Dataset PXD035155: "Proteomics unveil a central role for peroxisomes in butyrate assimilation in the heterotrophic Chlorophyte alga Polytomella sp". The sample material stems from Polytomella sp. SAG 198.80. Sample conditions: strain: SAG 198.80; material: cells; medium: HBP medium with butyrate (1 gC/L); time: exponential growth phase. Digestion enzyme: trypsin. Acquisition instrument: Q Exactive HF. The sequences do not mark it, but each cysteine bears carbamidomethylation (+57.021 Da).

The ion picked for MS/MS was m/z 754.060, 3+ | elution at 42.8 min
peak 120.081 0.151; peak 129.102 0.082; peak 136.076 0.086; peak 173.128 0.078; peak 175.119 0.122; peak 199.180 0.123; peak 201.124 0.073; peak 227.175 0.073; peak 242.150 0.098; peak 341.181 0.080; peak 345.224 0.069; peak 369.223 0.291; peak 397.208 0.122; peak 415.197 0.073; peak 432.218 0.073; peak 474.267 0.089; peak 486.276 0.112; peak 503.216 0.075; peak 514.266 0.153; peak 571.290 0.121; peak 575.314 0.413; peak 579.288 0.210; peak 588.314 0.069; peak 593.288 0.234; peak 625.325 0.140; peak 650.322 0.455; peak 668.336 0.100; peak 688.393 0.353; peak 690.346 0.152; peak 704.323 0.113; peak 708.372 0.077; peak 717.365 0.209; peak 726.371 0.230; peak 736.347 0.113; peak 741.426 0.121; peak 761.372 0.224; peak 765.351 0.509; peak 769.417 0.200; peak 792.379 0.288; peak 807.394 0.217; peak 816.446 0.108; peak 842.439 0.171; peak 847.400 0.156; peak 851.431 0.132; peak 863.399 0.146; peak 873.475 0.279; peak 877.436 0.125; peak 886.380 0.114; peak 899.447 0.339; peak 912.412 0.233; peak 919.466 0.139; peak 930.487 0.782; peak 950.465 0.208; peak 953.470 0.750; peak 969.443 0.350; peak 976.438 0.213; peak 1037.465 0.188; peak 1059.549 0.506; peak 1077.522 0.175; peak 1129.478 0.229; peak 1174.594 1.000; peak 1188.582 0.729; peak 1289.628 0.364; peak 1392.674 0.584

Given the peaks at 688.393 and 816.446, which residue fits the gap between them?
A difference of 128.053 is observed; it matches glutamine (Q), residue mass 128.059.

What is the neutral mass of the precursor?
The m/z less the proton mass (1.00728), all multiplied by 3, is 2259.158 Da.

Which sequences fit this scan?
LIGAPPGYVGFEEGGQLTEAVR
Probability correct: 99%

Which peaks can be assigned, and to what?
120.08 is imm. F, 136.08 is imm. Y, 175.12 is y1, 199.18 is a2, 227.18 is b2, 242.15 is internal IGA, 345.22 is y3, 415.20 is internal PPGY, 474.27 is y4, 514.27 is internal PPGYV, 571.29 is internal PPGYVG, 575.31 is y5, 668.34 is y12^2+, 688.39 is y6, 741.43 is a8, 769.42 is b8, 816.45 is y7, 847.40 is y16-H2O^2+, 873.48 is y8, 930.49 is y9, 953.47 is y18^2+, 1059.55 is y10, 1188.58 is y11, 1392.67 is y13

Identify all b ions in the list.
b2 and b8.

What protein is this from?
Uncharacterized protein (PPAR00522_LOCUS10826, A0A7S0UX72, Polytomella parva), residues 424 to 445.

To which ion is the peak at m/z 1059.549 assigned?
The peak at m/z 1059.549 is y10: the last 10 residues (EGGQLTEAVR), charge 1+.